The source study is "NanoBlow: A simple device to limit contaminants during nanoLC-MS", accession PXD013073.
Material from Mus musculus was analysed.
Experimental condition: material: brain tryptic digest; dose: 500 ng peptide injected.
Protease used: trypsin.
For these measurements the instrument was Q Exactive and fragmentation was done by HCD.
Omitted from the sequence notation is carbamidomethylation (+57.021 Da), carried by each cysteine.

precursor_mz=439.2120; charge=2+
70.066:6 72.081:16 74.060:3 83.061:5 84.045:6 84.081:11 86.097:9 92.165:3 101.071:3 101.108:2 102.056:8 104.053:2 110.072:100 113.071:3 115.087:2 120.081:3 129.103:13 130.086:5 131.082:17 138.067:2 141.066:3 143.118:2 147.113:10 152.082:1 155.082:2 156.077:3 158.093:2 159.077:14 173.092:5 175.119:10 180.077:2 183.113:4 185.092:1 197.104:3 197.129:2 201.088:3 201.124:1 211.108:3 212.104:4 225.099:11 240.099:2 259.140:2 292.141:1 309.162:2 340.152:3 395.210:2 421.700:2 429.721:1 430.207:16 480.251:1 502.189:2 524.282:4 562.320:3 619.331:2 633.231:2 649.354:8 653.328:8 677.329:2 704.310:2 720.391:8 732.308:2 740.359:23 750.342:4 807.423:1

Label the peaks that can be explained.
175.119 -> y1 +R; 524.282 -> y4 +TFT; 653.328 -> y5 +E; 740.359 -> y6 +S; 225.099 -> b2 +HS; 158.093 -> y1-17; 259.140 -> y2-17; 197.104 -> a2; 430.207 -> precursor-18(2+); 74.060 -> imm T; 84.045 -> imm E-18; 102.056 -> imm E; 110.072 -> imm H; 120.081 -> imm F

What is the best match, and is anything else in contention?
* HSETFTR | high, 95%

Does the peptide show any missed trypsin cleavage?
None.

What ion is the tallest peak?
m/z 110.072: imm H, the immonium ion of histidine.

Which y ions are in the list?
y1, y4, y5 and y6.